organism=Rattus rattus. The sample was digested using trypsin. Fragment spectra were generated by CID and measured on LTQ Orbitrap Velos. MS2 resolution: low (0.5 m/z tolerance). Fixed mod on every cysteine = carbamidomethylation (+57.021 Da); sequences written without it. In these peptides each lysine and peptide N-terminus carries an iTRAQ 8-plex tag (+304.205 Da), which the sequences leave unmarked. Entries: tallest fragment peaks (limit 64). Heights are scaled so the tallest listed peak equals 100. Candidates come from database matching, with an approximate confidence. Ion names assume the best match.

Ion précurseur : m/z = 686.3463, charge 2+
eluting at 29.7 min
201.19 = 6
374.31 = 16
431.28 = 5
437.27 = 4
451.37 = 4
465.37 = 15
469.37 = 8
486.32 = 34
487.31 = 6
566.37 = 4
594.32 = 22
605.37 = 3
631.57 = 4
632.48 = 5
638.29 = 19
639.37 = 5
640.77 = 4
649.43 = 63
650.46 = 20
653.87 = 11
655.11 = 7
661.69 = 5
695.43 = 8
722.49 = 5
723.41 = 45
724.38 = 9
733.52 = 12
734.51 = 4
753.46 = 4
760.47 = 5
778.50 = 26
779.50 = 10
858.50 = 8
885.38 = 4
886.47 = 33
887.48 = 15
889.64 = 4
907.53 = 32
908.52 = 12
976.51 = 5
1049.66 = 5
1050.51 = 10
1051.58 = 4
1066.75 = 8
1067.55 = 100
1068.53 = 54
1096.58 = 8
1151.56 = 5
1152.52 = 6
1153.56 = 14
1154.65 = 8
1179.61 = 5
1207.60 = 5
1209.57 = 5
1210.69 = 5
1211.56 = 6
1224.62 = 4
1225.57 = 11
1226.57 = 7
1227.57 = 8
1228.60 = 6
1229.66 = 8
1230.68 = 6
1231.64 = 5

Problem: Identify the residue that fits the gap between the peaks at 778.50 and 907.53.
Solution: Between the peaks lies a gap of 129.03, matching glutamate (E), for which the residue mass is 129.04.

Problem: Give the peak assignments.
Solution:
m/z 437.27: a1
m/z 465.37: b1
m/z 469.37: y4-NH3
m/z 486.32: y4
m/z 487.31: y4 13C
m/z 566.37: a2
m/z 594.32: b2
m/z 631.57: y5-H2O
m/z 632.48: y5-NH3
m/z 649.43: y5
m/z 650.46: y5 13C
m/z 695.43: a3
m/z 723.41: b3
m/z 724.38: b3 13C
m/z 760.47: y6-H2O
m/z 778.50: y6
m/z 779.50: y6 13C
m/z 858.50: a4
m/z 886.47: b4
m/z 887.48: b4 13C
m/z 889.64: y7-H2O
m/z 907.53: y7
m/z 908.52: y7 13C
m/z 1096.58: b6
m/z 1179.61: b7-H2O

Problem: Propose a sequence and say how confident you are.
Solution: CEEYPLTR 99%

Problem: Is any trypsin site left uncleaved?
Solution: No.

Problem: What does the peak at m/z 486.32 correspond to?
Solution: m/z: 486.32 | Ion: y4 | Description: the last 4 residues (PLTR), charge 1+